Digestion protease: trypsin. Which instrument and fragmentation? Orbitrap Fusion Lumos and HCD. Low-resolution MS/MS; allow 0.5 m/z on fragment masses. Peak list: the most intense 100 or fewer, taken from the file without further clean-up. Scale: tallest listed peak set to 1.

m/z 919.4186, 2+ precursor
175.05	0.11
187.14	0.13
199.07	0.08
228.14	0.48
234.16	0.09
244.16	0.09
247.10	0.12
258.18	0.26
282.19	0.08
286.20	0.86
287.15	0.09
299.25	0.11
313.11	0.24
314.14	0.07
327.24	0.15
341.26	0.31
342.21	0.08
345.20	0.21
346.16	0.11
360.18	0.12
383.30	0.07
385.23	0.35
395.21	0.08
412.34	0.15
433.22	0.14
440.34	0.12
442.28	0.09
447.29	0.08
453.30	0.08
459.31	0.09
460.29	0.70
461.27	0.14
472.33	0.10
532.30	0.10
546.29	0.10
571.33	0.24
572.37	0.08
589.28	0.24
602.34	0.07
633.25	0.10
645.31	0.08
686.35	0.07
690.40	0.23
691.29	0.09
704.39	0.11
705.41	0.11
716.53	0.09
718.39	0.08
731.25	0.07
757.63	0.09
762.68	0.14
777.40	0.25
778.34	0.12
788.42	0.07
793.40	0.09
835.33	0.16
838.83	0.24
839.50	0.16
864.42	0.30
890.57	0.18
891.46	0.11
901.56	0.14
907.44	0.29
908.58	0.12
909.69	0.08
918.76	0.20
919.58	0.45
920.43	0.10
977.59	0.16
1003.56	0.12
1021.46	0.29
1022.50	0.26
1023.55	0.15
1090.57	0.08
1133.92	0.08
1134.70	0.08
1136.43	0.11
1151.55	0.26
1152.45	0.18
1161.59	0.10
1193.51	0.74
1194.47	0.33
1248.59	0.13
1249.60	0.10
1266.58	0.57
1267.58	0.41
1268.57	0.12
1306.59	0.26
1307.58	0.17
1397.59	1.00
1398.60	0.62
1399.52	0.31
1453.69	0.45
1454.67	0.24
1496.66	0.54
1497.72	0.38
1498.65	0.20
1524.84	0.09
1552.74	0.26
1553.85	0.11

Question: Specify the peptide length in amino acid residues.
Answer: Number of residues: 16.

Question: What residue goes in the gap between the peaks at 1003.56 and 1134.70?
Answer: The residue mass of methionine (M) is 131.04, which matches the gap of 131.14.

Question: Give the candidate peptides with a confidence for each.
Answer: {"VWVFLGDGEMDEPESK": 0.99}

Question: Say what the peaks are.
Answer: {"234.16": "y2", "258.18": "a2", "286.20": "b2", "345.20": "y3-H2O", "385.23": "b3", "442.28": "y4-H2O", "460.29": "y4", "461.27": "y4 13C", "532.30": "b4", "571.33": "y5-H2O", "572.37": "y5-H2O 13C", "589.28": "y5", "686.35": "y6-H2O", "704.39": "y6", "835.33": "y7", "1003.56": "b9", "1021.46": "y9", "1134.70": "b10", "1136.43": "y10", "1193.51": "y11", "1194.47": "y11 13C", "1306.59": "y12", "1307.58": "y12 13C", "1453.69": "y13", "1454.67": "y13 13C", "1552.74": "y14", "1553.85": "y14 13C"}

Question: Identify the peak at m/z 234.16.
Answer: The signal at m/z 234.16 is annotated y2: the last 2 residues (SK), charge 1+.

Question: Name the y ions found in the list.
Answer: y2, y4, y5, y6, y7, y9, y10, y11, y12, y13 and y14.

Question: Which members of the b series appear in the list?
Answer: b2, b3, b4, b9 and b10.